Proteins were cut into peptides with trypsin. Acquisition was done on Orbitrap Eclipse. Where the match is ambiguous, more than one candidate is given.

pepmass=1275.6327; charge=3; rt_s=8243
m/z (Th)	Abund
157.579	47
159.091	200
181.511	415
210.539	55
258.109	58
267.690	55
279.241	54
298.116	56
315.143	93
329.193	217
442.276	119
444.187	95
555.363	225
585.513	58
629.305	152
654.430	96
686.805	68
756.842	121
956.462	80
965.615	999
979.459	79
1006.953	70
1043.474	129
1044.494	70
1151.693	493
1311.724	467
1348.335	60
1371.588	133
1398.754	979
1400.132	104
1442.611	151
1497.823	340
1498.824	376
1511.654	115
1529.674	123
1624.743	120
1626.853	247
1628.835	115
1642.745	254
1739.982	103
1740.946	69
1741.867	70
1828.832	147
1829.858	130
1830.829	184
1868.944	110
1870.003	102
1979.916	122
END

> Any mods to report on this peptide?
Modified: yes (carbamidomethylation on C23).

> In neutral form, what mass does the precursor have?
The neutral mass is 3823.876 Da, from (m/z − 1.00728) × 3.

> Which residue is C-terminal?
R (arginine).

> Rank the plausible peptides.
YNITHPMVNDADASLWQELEVSC[+57.0215]WPTLVILGPR (confidence 0.99)

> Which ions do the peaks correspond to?
159.091 (immonium W) | 258.109 (int QE) | 315.143 (int WQ) | 329.193 (y3) | 442.276 (y4) | 444.187 (int WQE) | 555.363 (y5) | 629.305 (b5) | 654.430 (y6) | 956.462 (b8) | 965.615 (y9) | 1043.474 (b18^2) | 1151.693 (y10) | 1311.724 (y11) | 1371.588 (b12) | 1398.754 (y12) | 1497.823 (y13) | 1498.824 (y13 M+1) | 1511.654 (b14-H2O) | 1529.674 (b14) | 1624.743 (b15-H2O) | 1626.853 (y14) | 1642.745 (b15) | 1828.832 (b16)

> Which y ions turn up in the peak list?
y3, y4, y5, y6, y9, y10, y11, y12, y13 and y14.

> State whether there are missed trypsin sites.
No site was missed.